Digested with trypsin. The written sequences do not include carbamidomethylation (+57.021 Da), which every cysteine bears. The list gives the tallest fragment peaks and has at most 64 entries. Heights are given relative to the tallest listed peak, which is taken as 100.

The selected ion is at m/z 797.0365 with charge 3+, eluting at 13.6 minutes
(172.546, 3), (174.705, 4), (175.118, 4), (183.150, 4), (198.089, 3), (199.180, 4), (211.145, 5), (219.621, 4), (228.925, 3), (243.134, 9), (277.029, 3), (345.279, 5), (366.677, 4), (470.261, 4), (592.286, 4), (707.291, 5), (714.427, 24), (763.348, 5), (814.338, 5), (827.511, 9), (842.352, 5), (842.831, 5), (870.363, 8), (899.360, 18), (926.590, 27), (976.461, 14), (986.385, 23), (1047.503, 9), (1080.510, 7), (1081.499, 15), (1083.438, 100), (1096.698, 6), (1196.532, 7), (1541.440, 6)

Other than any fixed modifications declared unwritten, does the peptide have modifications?
No.

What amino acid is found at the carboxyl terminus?
Arginine, written R.

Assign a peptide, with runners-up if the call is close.
LYSNNDYPIILPSGSCTGMMR (near certain)

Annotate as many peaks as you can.
175.118 [y1] | 842.352 [y7] | 899.360 [y8] | 986.385 [y9] | 1083.438 [y10] | 1196.532 [y11] | 592.286 [b5] | 707.291 [b6] | 870.363 [b7] | 1080.510 [b9] | 183.150 [internal PI-CO] | 211.145 [internal PI]

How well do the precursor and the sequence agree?
Error in ppm: -1.5 (calculated m/z 797.0377).